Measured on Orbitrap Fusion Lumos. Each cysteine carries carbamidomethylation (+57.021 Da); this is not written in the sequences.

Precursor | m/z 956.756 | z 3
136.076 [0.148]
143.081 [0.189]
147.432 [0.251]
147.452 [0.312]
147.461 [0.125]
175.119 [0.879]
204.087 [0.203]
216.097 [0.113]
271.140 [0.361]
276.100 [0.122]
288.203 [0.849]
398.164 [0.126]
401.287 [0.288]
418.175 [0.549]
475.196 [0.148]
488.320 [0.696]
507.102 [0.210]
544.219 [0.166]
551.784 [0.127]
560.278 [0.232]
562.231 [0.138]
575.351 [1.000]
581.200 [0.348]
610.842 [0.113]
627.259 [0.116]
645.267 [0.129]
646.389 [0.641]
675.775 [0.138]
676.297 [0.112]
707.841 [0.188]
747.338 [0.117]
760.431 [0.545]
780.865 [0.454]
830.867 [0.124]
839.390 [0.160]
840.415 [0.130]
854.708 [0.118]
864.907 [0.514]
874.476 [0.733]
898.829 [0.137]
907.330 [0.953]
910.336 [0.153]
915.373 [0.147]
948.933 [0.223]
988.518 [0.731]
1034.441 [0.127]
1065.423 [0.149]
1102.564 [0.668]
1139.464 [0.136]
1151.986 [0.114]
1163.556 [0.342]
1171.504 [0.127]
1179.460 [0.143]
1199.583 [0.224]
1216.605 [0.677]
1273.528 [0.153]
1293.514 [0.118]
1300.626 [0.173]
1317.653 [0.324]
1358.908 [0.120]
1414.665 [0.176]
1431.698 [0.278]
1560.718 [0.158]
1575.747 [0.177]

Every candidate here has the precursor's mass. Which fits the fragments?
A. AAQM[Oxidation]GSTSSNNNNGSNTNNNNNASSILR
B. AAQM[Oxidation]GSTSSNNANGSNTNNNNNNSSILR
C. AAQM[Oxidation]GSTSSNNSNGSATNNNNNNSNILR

A = AAQM[Oxidation]GSTSSNNNNGSNTNNNNNASSILR. b and y ions that find a matching peak: 23 for A, 11 for B and 9 for C.

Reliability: high, 99%
Fragment assignments: y5 (575.351); y1 (175.119); y2 (288.203); y8 (874.476); y9 (988.518); y4 (488.320); y11 (1216.605); y10 (1102.564); y6 (646.389); b4 (418.175); y7 (760.431); b3 (271.140); y12 (1317.653); y3 (401.287); y13 (1431.698); y11-NH3 (1199.583); b2 (143.081); y13-NH3^2 (707.841); y15 (1575.747); y13-NH3 (1414.665); y12-NH3 (1300.626); b6-H2O (544.219); b11 (1065.423); b5 (475.196); b12 (1179.460); b6 (562.231); b7-H2O (645.267); y10^2 (551.784); int QM[Oxidation] (276.100); b13 (1293.514); int NT (216.097)